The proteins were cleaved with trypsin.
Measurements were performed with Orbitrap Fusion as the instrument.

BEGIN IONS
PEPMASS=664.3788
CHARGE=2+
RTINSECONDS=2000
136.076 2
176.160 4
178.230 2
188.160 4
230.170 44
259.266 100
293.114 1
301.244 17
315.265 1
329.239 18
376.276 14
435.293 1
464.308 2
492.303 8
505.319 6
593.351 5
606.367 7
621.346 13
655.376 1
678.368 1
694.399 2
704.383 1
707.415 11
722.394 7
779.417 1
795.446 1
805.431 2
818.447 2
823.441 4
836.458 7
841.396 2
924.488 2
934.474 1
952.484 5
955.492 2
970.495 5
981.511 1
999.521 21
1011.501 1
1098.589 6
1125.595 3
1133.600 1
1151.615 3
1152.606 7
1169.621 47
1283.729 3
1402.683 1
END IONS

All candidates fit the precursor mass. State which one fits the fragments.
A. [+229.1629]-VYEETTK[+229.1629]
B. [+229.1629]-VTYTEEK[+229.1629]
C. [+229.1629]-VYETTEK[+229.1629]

Selected: C, [+229.1629]-VYETTEK[+229.1629]. Matched b and y ions per candidate: 8 for A, 8 for B and 12 for C.

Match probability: 0.99
Ions assigned: {"Y immonium": 136.076, "intact tag": 230.170, "a1": 301.244, "b1": 329.239, "y1": 376.276, "a2": 464.308, "b2": 492.303, "y2": 505.319, "a3": 593.351, "y3": 606.367, "b3": 621.346, "parent-H2O++": 655.376, "a4": 694.399, "b4-H2O": 704.383, "y4": 707.415, "b4": 722.394, "a5": 795.446, "b5-H2O": 805.431, "y5-H2O": 818.447, "b5": 823.441, "y5": 836.458, "a6": 924.488, "b6-H2O": 934.474, "b6": 952.484, "y6-H2O": 981.511, "y6": 999.521}